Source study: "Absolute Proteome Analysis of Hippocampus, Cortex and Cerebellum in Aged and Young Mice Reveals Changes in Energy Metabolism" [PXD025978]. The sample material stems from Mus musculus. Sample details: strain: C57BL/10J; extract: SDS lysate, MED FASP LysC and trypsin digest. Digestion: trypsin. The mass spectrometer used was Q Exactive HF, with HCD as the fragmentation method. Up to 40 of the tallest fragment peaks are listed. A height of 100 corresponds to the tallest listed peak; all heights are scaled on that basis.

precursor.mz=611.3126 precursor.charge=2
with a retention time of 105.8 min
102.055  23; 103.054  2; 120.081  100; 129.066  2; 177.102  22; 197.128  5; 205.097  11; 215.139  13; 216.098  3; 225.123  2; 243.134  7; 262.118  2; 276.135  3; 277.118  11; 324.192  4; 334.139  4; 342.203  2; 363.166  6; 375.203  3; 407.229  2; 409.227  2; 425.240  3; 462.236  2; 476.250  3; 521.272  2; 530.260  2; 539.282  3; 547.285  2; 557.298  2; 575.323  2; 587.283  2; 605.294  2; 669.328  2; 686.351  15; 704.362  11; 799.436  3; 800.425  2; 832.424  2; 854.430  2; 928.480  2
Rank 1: GFEALIEKEW, 0.95
Mods: none; Precursor error: +2.4 ppm; Cleavages seen: 5 of 9; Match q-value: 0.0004; Protein match: Phosphatidylinositol-3-phosphate phosphatase MTMR1 (Mtmr1, Q9Z2C4); Location: 469-478; Protein's organism: Mus musculus; Neutral mass: 1220.611 Da; Residues whose order the peaks leave open: G1-F2, I6-E7, K8-W10
What each peak is:
102.055  23 Imm-E; 103.054  2 unassigned; 120.081  100 Imm-F; 129.066  2 unassigned; 177.102  22 a2; 197.128  5 unassigned; 205.097  11 b2; 215.139  13 internal IE-CO; 216.098  3 unassigned; 225.123  2 internal IE-H2O; 243.134  7 internal IE; 262.118  2 unassigned; 276.135  3 unassigned; 277.118  11 internal FE; 324.192  4 unassigned; 334.139  4 b3; 342.203  2 unassigned; 363.166  6 unassigned; 375.203  3 unassigned; 407.229  2 unassigned; 409.227  2 y6^2; 425.240  3 unassigned; 462.236  2 y3; 476.250  3 unassigned; 521.272  2 unassigned; 530.260  2 unassigned; 539.282  3 unassigned; 547.285  2 unassigned; 557.298  2 unassigned; 575.323  2 unassigned; 587.283  2 unassigned; 605.294  2 unassigned; 669.328  2 unassigned; 686.351  15 y5-H2O; 704.362  11 y5; 799.436  3 y6-H2O; 800.425  2 y6-NH3; 832.424  2 unassigned; 854.430  2 unassigned; 928.480  2 unassigned